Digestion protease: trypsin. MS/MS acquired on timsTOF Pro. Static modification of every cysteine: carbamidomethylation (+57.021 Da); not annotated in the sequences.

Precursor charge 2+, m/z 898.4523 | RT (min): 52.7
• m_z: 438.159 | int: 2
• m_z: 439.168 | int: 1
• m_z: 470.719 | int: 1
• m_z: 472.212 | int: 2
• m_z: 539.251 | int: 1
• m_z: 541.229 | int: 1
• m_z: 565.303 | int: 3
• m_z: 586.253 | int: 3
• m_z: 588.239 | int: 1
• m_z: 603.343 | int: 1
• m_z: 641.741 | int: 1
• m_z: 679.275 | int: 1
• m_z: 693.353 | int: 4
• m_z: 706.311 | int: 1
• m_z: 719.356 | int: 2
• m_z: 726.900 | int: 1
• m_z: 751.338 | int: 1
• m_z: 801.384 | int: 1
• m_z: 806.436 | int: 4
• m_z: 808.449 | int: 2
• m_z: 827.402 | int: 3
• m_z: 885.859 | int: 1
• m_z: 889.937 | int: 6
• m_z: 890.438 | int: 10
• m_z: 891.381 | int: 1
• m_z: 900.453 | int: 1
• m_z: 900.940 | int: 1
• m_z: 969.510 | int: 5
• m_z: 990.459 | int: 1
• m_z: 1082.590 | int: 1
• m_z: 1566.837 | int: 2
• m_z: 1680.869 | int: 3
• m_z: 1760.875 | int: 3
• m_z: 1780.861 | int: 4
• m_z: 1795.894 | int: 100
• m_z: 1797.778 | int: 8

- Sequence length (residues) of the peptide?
  Peptide length = 15 residues.

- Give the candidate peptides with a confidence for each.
    DNNKNQLYLQMSSLK (99%)

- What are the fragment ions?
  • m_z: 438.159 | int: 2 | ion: unassigned
• m_z: 439.168 | int: 1 | ion: unassigned
• m_z: 470.719 | int: 1 | ion: unassigned
• m_z: 472.212 | int: 2 | ion: b4
• m_z: 539.251 | int: 1 | ion: unassigned
• m_z: 541.229 | int: 1 | ion: unassigned
• m_z: 565.303 | int: 3 | ion: y5
• m_z: 586.253 | int: 3 | ion: b5
• m_z: 588.239 | int: 1 | ion: unassigned
• m_z: 603.343 | int: 1 | ion: unassigned
• m_z: 641.741 | int: 1 | ion: unassigned
• m_z: 679.275 | int: 1 | ion: unassigned
• m_z: 693.353 | int: 4 | ion: y6
• m_z: 706.311 | int: 1 | ion: unassigned
• m_z: 719.356 | int: 2 | ion: unassigned
• m_z: 726.900 | int: 1 | ion: y12^2
• m_z: 751.338 | int: 1 | ion: unassigned
• m_z: 801.384 | int: 1 | ion: unassigned
• m_z: 806.436 | int: 4 | ion: y7
• m_z: 808.449 | int: 2 | ion: unassigned
• m_z: 827.402 | int: 3 | ion: b7
• m_z: 885.859 | int: 1 | ion: unassigned
• m_z: 889.937 | int: 6 | ion: precursor-NH3^2
• m_z: 890.438 | int: 10 | ion: precursor-NH3^2 isotope
• m_z: 891.381 | int: 1 | ion: unassigned
• m_z: 900.453 | int: 1 | ion: unassigned
• m_z: 900.940 | int: 1 | ion: unassigned
• m_z: 969.510 | int: 5 | ion: y8
• m_z: 990.459 | int: 1 | ion: b8
• m_z: 1082.590 | int: 1 | ion: y9
• m_z: 1566.837 | int: 2 | ion: y13
• m_z: 1680.869 | int: 3 | ion: y14
• m_z: 1760.875 | int: 3 | ion: unassigned
• m_z: 1780.861 | int: 4 | ion: unassigned
• m_z: 1795.894 | int: 100 | ion: precursor
• m_z: 1797.778 | int: 8 | ion: unassigned

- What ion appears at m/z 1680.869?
  The m/z 1680.869 peak is y14, meaning the last 14 residues (NNKNQLYLQMSSLK), charge 1+.

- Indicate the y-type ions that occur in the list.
  y5, y6, y7, y8, y9, y12, y13 and y14.

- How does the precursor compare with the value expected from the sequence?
  The calculated value is m/z 898.4540, and the resulting error is -1.9 ppm.

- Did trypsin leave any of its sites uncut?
  1 missed, following K4.